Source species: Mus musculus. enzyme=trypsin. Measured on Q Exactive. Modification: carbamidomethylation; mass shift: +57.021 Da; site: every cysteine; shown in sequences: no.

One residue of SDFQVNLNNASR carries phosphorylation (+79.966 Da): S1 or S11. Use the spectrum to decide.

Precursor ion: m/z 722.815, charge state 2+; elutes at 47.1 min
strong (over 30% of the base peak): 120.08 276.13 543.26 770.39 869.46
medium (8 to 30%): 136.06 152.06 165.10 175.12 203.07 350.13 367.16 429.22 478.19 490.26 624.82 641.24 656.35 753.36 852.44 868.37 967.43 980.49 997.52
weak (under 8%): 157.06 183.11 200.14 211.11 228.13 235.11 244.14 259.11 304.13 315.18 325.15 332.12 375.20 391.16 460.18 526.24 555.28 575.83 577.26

The modification sits at S11, so the peptide is SDFQVNLNNAS[Phospho]R. Supporting ion data: b3 at 350.13, b4 at 478.19 and y7 at 868.37. Fit: S11, not S1.

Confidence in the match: 0.99
Matched peaks: 175.12 (y1) | 641.24 (y5) | 868.37 (y7) | 967.43 (y8) | 203.07 (b2) | 350.13 (b3) | 478.19 (b4) | 577.26 (b5) | 244.14 (y2-H3PO4) | 315.18 (y3-H3PO4) | 429.22 (y4-H3PO4) | 543.26 (y5-H3PO4) | 656.35 (y6-H3PO4) | 770.39 (y7-H3PO4) | 869.46 (y8-H3PO4) | 997.52 (y9-H3PO4) | 332.12 (b3-H2O) | 460.18 (b4-H2O) | 200.14 (int QV-CO) | 228.13 (int QV) | 276.13 (int FQ) | 375.20 (int FQV) | 391.16 (int DFQ) | 120.08 (immonium F)